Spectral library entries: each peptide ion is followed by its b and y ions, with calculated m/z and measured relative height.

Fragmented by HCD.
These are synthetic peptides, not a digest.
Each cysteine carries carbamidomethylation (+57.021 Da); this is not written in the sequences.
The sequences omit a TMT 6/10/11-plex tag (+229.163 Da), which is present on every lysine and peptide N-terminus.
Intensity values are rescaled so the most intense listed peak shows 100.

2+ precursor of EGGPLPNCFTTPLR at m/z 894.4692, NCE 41
175.119 54 y1
288.203 3 y2
359.213 48 b1
385.256 34 y3
416.234 33 b2
473.256 72 b3
486.303 12 y4
570.308 35 b4
587.351 9 y5
683.393 100 b5
734.420 9 y6
1008.493 5 y8
1054.519 6 b8
1105.546 30 y9
1201.587 3 b9
1218.630 3 y10
1302.635 1 b10
1315.683 6 y11
1372.704 5 y12
1429.726 16 y13
1613.819 4 b13

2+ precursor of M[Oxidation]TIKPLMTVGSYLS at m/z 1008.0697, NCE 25
219.134 2 y2
377.206 2 b1
591.337 2 b3
645.390 7 b7(2+)
695.914 9 b8(2+)
726.367 3 y7
745.448 41 b9(2+)
773.959 17 b10(2+)
817.475 32 b11(2+)
899.006 65 b12(2+)
948.595 7 b4
955.548 100 b13(2+)
1067.544 5 y10
1289.773 2 b7
1390.820 3 b8

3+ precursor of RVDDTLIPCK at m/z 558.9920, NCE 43
193.639 4 b1(2+)
243.174 1 b2(2+)
268.657 2 y2(2+)
300.687 42 b3(2+)
317.183 16 y3(2+)
358.200 100 b4(2+)
376.276 54 y1
386.271 6 b1
408.724 38 b5(2+)
465.266 19 b6(2+)
485.340 1 b2
521.808 1 b7(2+)
536.306 61 y2
538.305 7 y7(2+)
600.367 12 b3
633.359 87 y3
715.394 32 b4
746.443 3 y4
816.441 16 b5
929.525 12 b6

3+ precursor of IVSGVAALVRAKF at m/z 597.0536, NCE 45
166.086 4 y1
343.254 100 b1
425.279 5 y5(2+)
442.323 40 b2
523.344 34 y2
529.355 20 b3
552.858 4 y8(2+)
586.376 100 b4
594.381 53 y3
598.390 11 b10(2+)
602.392 3 y9(2+)
630.903 9 y10(2+)
674.419 24 y11(2+)
685.445 91 b5
723.953 44 y12(2+)
750.482 6 y4
756.482 80 b6
827.519 64 b7
849.551 6 y5
940.603 17 b8
962.635 10 y6
1033.672 10 y7
1039.671 7 b9
1104.709 18 y8
1203.777 4 y9
1260.799 12 y10
1347.831 24 y11
1446.899 11 y12